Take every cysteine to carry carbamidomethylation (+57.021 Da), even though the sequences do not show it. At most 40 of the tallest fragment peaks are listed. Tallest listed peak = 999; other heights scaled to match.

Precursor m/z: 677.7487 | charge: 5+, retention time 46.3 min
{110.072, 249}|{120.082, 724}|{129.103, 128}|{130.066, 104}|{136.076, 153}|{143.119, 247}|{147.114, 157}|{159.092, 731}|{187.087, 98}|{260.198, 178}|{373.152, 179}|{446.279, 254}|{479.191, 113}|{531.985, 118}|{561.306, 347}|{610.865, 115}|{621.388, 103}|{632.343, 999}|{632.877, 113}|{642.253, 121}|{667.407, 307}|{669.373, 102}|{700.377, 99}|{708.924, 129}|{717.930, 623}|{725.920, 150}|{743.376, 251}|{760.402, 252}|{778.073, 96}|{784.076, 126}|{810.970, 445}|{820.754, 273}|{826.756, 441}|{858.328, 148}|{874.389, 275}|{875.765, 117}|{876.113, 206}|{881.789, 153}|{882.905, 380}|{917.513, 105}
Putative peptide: GLIFDRKKVYITWPDEHYSEFQADWLK
Match confidence: 90%
Modifications: none
Chemical formula: C161H230N38O43
Bond coverage: 12 of 26
Species: Homo sapiens
Labelled peaks: imm. H (110.072), imm. F (120.082), y1-H2O+ (129.103), imm. Y (136.076), a2+ (143.119), y1+ (147.114), imm. W (159.092), y2+ (260.198), int(ADW) (373.152), y3+ (446.279), int(PDEH) (479.191), y4+ (561.306), b10++ (610.865), y5+ (632.343), int(PDEHY) (642.253), b11++ (667.407), b17+++ (700.377), b12-H2O++ (708.924), b12++ (717.930), y6-NH3+ (743.376), y6+ (760.402), b13++ (810.970), b20+++ (826.756), y14-NH3++ (874.389), y14++ (882.905)

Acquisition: In terms of species, the sample is from Homo sapiens. For digestion, trypsin was used. Fragment ions were generated by HCD.